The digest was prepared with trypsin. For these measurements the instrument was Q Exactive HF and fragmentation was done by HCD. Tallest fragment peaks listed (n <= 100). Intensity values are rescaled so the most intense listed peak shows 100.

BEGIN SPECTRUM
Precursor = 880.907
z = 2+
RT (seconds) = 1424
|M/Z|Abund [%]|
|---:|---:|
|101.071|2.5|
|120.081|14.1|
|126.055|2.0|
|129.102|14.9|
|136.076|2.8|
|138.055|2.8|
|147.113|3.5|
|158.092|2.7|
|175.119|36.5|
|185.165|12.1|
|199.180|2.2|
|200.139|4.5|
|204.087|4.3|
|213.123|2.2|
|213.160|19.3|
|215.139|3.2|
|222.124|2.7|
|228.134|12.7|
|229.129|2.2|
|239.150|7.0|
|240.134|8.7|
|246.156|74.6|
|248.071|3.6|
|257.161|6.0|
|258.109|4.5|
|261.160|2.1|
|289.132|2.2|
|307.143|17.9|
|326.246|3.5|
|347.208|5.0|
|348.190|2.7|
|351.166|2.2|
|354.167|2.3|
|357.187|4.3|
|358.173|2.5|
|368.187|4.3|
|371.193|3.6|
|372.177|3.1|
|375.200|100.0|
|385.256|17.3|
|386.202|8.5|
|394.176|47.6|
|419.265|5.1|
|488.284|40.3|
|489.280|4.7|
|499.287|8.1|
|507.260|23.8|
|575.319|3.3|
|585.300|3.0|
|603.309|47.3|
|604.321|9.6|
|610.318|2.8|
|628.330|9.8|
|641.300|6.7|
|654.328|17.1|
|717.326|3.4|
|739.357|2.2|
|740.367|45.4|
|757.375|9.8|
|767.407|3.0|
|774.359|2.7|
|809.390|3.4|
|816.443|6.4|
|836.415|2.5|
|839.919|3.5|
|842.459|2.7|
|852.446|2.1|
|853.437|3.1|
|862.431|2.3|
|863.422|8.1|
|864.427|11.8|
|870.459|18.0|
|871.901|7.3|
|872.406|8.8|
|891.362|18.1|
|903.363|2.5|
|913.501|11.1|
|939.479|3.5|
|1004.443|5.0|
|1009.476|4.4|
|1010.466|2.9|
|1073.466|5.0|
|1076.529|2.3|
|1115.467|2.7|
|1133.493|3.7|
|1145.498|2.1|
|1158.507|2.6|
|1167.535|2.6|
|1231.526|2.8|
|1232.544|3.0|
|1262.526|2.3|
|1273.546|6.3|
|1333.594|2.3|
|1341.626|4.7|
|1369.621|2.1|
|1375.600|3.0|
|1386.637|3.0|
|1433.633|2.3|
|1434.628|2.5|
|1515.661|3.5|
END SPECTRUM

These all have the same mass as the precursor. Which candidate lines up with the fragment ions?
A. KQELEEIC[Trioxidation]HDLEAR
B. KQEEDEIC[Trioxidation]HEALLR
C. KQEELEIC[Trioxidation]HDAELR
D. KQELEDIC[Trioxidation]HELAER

Best fit: A
Number of matched b and y ions: 21 for A, 5 for B, 15 for C and 12 for D.

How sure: probable, 90%
Peak labels:
Q immonium: 101.071
y1-NH3: 158.092
y1: 175.119
y2-NH3: 229.129
b2-H2O: 239.150
b2-NH3: 240.134
y2: 246.156
b2: 257.161
internal-QE: 258.109
internal-ELE-H2O: 354.167
y3-H2O: 357.187
y3-NH3: 358.173
b3-H2O: 368.187
internal-QEL: 371.193
internal-ELE: 372.177
y3: 375.200
b3: 386.202
y4: 488.284
b4: 499.287
y5-H2O: 585.300
y5: 603.309
b5-H2O: 610.318
b5: 628.330
b6-H2O: 739.357
y6: 740.367
b6: 757.375
a7: 842.459
b7-H2O: 852.446
b7-NH3: 853.437
b7: 870.459
precursor-H2O++: 871.901
precursor-NH3++: 872.406
y7: 891.362
y8: 1004.443
y9-H2O: 1115.467
y9: 1133.493
b9: 1158.507
y10: 1262.526
b10: 1273.546
y11: 1375.600
b11: 1386.637
b12: 1515.661